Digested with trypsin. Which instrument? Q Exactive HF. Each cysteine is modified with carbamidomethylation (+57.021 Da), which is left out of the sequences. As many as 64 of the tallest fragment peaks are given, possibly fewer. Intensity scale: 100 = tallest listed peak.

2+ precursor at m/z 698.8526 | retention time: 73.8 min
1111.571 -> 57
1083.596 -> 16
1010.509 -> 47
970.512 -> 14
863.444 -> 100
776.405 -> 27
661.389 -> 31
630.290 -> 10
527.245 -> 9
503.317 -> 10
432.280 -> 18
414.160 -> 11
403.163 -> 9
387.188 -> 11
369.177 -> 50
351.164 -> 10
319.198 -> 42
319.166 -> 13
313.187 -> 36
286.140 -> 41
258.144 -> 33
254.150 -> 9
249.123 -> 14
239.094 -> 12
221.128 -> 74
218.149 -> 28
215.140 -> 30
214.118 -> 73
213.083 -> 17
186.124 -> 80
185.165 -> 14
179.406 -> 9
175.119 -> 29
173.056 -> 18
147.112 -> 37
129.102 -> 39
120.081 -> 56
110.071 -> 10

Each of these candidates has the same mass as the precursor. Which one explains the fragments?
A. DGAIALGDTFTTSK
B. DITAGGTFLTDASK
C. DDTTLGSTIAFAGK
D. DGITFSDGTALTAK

The answer is DGITFSDGTALTAK, option D. b and y ion matches: 2 for A, 1 for B, 1 for C and 13 for D.

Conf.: 0.99
Identified fragments: 863.444 y9, 221.128 int TF-CO, 1111.571 y11, 120.081 immonium F, 369.177 b4-H2O, 1010.509 y10, 319.198 y3, 286.140 b3, 129.102 y1-H2O, 147.112 y1, 258.144 a3, 661.389 y7, 215.140 int IT, 218.149 y2, 776.405 y8, 173.056 b2, 432.280 y4, 249.123 int TF, 387.188 b4, 503.317 y5